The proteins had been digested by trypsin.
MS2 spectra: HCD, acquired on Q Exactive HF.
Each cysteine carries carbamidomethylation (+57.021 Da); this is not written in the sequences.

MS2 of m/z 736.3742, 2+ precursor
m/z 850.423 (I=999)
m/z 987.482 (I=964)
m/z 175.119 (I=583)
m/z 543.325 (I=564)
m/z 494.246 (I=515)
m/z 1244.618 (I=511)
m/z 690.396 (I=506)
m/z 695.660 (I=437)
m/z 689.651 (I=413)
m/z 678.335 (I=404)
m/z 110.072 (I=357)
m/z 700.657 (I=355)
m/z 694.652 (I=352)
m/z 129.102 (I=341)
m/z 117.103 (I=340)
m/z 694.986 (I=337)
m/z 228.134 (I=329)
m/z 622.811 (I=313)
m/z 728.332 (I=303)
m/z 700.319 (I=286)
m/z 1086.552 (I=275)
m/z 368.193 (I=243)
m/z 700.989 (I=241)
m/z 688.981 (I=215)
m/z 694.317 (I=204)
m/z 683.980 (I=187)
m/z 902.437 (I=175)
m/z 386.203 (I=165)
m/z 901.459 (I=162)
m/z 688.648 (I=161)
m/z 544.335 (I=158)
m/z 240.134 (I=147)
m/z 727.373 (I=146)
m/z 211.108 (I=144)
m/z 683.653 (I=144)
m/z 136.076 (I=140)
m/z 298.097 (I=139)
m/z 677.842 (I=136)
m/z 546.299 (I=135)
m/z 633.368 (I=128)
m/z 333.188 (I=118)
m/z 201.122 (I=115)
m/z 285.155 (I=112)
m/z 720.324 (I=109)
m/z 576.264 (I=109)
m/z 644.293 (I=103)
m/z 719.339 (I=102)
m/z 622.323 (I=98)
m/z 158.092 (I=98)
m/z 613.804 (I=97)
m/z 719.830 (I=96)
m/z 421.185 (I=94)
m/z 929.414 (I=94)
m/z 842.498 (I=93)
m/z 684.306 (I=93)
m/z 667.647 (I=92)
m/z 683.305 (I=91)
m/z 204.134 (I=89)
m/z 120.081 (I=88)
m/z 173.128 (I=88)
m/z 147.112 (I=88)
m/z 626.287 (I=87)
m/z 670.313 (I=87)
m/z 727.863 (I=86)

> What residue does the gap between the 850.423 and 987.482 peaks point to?
Gap 137.059: histidine (H), residue mass 137.059.

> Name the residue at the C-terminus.
Arginine (R)

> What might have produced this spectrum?
VQGTVHCFPISAR
Probability: 0.90
Next best: nothing close

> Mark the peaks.
850.423: y7, 987.482: y8, 175.119: y1, 543.325: y5, 494.246: y8(2+), 1244.618: y11, 690.396: y6, 678.335: y12-NH3(2+), 110.072: immonium H, 228.134: b2, 622.811: y11(2+), 1086.552: y9, 368.193: b4-H2O, 386.203: b4, 727.373: precursor-H2O(2+), 211.108: b2-NH3, 298.097: int. HC, 677.842: y12-H2O(2+), 333.188: y3, 201.122: int. TV, 285.155: b3, 158.092: y1-NH3, 613.804: b11(2+), 120.081: immonium F, 173.128: int. TV-CO, 727.863: precursor-NH3(2+)

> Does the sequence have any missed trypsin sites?
No, none.

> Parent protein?
Ran-binding protein 10 (RANBP10, Q6VN20), residues 237 to 249.